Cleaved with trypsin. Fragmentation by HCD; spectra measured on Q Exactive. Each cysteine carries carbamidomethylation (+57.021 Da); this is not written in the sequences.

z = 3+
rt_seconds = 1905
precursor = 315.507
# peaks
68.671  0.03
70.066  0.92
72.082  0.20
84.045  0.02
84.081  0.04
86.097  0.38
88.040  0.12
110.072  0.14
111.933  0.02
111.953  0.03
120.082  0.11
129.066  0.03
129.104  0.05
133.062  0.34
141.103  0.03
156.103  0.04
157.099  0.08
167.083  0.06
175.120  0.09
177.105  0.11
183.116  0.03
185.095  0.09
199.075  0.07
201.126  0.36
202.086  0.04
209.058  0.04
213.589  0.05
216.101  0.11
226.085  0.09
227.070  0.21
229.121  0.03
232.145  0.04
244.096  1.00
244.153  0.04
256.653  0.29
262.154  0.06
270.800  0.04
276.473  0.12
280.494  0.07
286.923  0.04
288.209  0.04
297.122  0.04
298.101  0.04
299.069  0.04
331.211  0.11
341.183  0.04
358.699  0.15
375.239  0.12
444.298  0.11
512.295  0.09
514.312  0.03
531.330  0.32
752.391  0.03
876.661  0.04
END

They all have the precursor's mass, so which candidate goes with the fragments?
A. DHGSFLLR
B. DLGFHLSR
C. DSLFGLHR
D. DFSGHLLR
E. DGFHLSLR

The answer is B, DLGFHLSR.

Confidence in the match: near certain
Peaks accounted for: 86.097 = L/I immonium; 201.126 = a2; 256.653 = y4^2; 358.699 = y6^2; 110.072 = H immonium; 375.239 = y3; 88.040 = a1; 120.082 = F immonium; 175.120 = y1; 512.295 = y4; 262.154 = y2; 229.121 = b2